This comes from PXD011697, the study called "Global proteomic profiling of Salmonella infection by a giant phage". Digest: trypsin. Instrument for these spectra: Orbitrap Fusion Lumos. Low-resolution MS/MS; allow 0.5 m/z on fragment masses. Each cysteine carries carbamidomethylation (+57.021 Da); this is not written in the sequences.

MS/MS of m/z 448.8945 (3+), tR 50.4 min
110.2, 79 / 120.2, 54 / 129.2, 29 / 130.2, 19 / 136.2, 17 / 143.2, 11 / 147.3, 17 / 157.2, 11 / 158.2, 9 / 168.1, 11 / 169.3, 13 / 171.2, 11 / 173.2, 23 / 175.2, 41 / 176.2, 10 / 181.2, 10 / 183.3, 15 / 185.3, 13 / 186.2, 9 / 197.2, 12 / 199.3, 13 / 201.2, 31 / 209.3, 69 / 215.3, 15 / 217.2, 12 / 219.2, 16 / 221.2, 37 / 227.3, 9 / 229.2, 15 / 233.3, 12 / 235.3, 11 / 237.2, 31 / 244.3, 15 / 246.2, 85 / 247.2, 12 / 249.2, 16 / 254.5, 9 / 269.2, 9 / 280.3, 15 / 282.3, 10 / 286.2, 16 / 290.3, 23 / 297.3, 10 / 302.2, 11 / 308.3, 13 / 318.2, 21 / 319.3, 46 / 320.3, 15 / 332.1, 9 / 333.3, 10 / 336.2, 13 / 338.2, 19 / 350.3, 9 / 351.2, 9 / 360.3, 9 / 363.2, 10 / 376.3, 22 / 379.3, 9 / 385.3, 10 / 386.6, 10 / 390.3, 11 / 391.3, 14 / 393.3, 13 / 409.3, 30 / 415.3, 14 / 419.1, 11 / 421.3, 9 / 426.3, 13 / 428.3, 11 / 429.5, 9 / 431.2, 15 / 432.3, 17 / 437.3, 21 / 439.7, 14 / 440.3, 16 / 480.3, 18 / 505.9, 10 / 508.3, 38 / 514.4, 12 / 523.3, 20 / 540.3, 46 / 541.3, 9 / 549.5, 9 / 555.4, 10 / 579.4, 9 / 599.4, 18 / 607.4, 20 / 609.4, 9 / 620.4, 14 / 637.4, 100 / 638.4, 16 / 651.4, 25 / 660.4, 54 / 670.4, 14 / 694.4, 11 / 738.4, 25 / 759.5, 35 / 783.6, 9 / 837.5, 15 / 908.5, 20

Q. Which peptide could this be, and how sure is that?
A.
1) VEAHAVTPFW(diox)R 90%

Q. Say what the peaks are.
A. 110.2 imm. H | 120.2 imm. F | 157.2 y1-H2O | 175.2 y1 | 201.2 a2 | 229.2 b2 | 319.3 y4²⁺ | 393.3 y2 | 437.3 b4 | 508.3 b5 | 540.3 y3 | 541.3 y3 13C | 607.4 b6 | 620.4 y4-NH3 | 637.4 y4 | 638.4 y4 13C | 738.4 y5 | 837.5 y6 | 908.5 y7

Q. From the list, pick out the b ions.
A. b2, b4, b5 and b6.